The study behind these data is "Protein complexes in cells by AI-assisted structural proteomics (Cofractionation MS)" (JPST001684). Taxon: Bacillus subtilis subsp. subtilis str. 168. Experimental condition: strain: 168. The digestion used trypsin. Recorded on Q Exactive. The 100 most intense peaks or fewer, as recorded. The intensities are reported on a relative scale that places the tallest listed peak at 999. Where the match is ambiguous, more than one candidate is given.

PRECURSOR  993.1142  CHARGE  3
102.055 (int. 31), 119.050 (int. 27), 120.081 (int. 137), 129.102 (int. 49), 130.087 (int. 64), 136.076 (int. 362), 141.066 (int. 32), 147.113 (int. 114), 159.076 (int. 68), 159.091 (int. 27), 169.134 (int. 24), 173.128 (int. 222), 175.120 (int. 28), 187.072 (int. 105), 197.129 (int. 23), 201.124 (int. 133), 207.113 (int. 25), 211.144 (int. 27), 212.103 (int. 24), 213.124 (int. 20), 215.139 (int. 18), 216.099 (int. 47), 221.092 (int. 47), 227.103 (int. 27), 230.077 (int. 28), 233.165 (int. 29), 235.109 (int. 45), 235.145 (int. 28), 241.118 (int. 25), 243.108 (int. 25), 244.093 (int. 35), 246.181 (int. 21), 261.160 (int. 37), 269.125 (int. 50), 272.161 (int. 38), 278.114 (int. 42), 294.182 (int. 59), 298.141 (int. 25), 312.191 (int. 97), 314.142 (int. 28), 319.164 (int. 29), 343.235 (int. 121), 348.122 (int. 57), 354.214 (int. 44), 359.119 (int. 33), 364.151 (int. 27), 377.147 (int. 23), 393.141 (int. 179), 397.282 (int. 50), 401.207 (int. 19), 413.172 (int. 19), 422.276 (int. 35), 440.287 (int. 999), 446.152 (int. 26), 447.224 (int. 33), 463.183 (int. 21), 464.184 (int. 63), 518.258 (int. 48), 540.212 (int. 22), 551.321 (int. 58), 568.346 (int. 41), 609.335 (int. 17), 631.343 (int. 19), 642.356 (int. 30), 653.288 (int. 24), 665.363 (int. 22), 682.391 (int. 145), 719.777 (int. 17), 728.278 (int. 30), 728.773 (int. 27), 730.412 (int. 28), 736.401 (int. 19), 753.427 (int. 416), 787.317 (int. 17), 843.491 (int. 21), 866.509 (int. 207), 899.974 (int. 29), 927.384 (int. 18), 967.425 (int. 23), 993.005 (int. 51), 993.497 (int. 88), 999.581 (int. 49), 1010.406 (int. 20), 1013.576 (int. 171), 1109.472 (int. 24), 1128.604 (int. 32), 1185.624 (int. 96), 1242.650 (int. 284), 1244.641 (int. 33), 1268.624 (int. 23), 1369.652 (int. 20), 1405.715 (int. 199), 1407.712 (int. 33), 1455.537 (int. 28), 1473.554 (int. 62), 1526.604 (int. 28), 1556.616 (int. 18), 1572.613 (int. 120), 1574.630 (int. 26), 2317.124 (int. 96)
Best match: GEGDSPWEHFDDTVYGGDFLANQPPVK
Estimated probability: 99%
Theoretical neutral mass: 2976.3202 Da; Precursor error: +0.2 ppm; Backbone bonds with an ion: 18 of 26; Observed mass: 2976.321 Da
Peaks accounted for:
| m/z | ion |
|---|---|
| 147.113 | y1 |
| 246.181 | y2 |
| 343.235 | y3 |
| 440.287 | y4 |
| 568.346 | y5 |
| 682.391 | y6 |
| 753.427 | y7 |
| 866.509 | y8 |
| 1013.576 | y9 |
| 1128.604 | y10 |
| 1185.624 | y11 |
| 1242.650 | y12 |
| 1405.715 | y13 |
| 187.072 | b2 |
| 244.093 | b3 |
| 359.119 | b4 |
| 446.152 | b5 |
| 1473.554 | b13 |
| 1572.613 | b14 |
| 129.102 | y1-H2O |
| 130.087 | y1-NH3 |
| 422.276 | y4-H2O |
| 551.321 | y5-NH3 |
| 665.363 | y6-NH3 |
| 736.401 | y7-NH3 |
| 1455.537 | b13-H2O |
| 728.278 | b13-H2O(2+) |
| 159.076 | a2 |
| 216.099 | a3 |
| 169.134 | internal PV-CO |
| 173.128 | internal TV-CO |
| 197.129 | internal PV |
| 201.124 | internal TV |
| 221.092 | internal YG |
| 230.077 | internal GGD |
| 233.165 | internal FL-CO |
| 243.108 | internal NQ |
| 261.160 | internal FL |
| 278.114 | internal YGG |
| 294.182 | internal PPV |
| 377.147 | internal GGDF |
| 393.141 | internal YGGD |
| 447.224 | internal DFLA |
| 102.055 | imm E |
| 120.081 | imm F |
| 136.076 | imm Y |
| 159.091 | imm W |
| 728.773 | b13-H2O(2+) 13C |